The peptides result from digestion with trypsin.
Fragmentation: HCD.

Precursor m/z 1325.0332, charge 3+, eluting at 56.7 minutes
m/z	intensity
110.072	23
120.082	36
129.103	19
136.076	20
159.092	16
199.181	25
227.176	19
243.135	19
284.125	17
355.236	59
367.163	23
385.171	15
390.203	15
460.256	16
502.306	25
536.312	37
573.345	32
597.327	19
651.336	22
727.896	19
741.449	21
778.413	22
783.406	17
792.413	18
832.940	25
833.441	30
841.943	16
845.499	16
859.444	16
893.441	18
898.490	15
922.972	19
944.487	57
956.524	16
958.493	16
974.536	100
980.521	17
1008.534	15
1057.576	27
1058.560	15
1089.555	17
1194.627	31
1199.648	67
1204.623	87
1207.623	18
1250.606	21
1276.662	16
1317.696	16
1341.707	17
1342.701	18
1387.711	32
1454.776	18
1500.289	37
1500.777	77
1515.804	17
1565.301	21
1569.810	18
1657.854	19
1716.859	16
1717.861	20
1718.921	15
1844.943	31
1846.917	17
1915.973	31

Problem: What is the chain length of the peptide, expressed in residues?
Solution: It contains 36 residues.

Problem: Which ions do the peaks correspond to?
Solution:
  110.07 immonium H
  120.08 immonium F
  129.10 y1-H2O
  136.08 immonium Y
  199.18 a2
  227.18 b2
  243.14 int(LE)
  284.13 int(PGE)
  355.24 b3
  385.17 int(PGET)
  390.20 int(FLE)
  460.26 int(IQFA)
  502.31 b4
  536.31 y4
  573.35 b5
  597.33 int(PGETVI)
  651.34 y5
  727.90 y12++
  783.41 b15-H2O++
  792.41 b15++
  832.94 b16-H2O++
  833.44 b16-NH3++
  841.94 b16++
  845.50 b8
  898.49 b17++
  922.97 y16++
  944.49 y8
  956.52 b9-H2O
  958.49 y17++
  974.54 b9
  1057.58 y9
  1089.56 y19++
  1194.63 y10
  1199.65 b11
  1341.71 y11
  1342.70 y11 isotope
  1387.71 y25++
  1454.78 y12
  1500.29 y27++
  1569.81 y13
  1716.86 y14
  1717.86 y14 isotope
  1844.94 y16
  1915.97 y17

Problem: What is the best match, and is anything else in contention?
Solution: IIQFASGKEPQPGETVIYVAGAFDLFHIGHVDFLEK
Est. probability: 0.90

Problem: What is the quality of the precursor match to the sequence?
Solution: Error +7.9 ppm vs. calculated m/z 1325.0227.

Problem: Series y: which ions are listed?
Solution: y4, y5, y8, y9, y10, y11, y12, y13, y14, y16, y17, y19, y25 and y27.

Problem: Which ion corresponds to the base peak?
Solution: m/z 974.536: b9, the first 9 residues (IIQFASGKE), charge 1+.